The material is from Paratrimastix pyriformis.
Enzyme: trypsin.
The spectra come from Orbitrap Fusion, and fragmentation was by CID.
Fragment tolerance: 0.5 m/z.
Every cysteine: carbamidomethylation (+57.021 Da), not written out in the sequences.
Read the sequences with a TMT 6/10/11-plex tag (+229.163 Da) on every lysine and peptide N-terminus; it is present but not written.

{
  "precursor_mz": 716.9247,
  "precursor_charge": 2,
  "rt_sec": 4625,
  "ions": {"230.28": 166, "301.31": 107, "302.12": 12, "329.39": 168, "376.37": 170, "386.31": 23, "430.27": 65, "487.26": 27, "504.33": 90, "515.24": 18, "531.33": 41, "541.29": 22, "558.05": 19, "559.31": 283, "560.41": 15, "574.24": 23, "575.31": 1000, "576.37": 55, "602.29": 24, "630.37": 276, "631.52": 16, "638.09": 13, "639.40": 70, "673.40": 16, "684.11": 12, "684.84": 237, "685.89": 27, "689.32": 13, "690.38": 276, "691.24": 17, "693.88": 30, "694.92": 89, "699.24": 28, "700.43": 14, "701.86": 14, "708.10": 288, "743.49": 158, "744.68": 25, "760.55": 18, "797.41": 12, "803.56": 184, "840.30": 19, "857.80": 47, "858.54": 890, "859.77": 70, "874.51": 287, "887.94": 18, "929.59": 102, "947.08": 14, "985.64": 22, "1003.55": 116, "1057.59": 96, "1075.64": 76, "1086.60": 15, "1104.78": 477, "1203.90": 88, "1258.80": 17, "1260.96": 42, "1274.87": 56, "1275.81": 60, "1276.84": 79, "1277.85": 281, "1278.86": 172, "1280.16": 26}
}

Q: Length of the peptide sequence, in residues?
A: Length: 9 residues.

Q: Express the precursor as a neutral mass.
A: 1431.835 Da, calculated as (m/z − 1.00728) × 2.

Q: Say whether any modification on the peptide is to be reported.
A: No, nothing to report.

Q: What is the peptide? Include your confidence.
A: VEGDLNTVK
Match confidence: strong, 95%
Lower-ranked matches: none close

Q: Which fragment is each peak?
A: 376.37 -> y1+ | 690.38 -> y4+ | 803.56 -> y5+ | 1104.78 -> y8+ | 329.39 -> b1+ | 630.37 -> b4+ | 743.49 -> b5+ | 1057.59 -> b8+ | 1086.60 -> y8-H2O+ | 301.31 -> a1+ | 430.27 -> a2+ | 487.26 -> a3+ | 602.29 -> a4+ | 708.10 -> parent-H2O++ | 631.52 -> b4+ isotope | 691.24 -> y4+ isotope | 744.68 -> b5+ isotope

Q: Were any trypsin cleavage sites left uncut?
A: No site was missed.